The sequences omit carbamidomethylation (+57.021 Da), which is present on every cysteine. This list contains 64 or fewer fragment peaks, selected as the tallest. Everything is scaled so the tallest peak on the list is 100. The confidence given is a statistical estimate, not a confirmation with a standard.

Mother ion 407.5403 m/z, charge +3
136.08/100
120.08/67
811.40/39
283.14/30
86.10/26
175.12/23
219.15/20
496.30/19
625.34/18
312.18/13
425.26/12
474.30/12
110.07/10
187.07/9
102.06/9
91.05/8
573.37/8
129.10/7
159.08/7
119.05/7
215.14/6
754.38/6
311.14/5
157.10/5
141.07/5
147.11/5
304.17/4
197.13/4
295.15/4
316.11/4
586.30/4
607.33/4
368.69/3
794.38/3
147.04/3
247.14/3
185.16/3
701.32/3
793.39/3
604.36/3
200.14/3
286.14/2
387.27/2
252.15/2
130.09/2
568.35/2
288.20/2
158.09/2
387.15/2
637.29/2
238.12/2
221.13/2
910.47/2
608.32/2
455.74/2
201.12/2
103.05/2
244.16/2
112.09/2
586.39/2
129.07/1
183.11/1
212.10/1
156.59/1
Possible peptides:
* YFVGEEALHR: 99%
Mods: none | Formula: C56H81N15O16 | Monoisotopic mass: 1219.5986 Da | Precursor mass error: +0.4 ppm | Explained intensity: 82% | From protein: Actin related protein T2 (ACTRT2, A0AC11D443) | Protein positions: 56-65
Interpreted peaks: imm(L/I) 86.10, imm(E) 102.06, imm(H) 110.07, imm(R-NH3) 112.09, imm(F) 120.08, internal-VG-CO 129.10, imm(Y) 136.08, y2(2+) 156.59, internal-VG 157.10, y1-NH3 158.09, internal-GE-CO 159.08, y1 175.12, internal-GE 187.07, internal-FV-CO 219.15, internal-FV 247.14, a2 283.14, internal-VGE 286.14, y2-NH3 295.15, y5-H2O(2+) 304.17, b2 311.14, y2 312.18, internal-GEE 316.11, y6-H2O(2+) 368.69, internal-GEEA 387.15, y3 425.26, y8(2+) 455.74, y4 496.30, y5-H2O 607.33, y5-NH3 608.32, y5 625.34, y6 754.38, y7-H2O 793.39, y7-NH3 794.38, y7 811.40, y8 910.47

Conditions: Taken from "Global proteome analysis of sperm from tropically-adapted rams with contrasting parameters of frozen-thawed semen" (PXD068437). organism=Ovis aries. Enzymatic digestion was performed using trypsin. Spectrometer: Q Exactive Plus.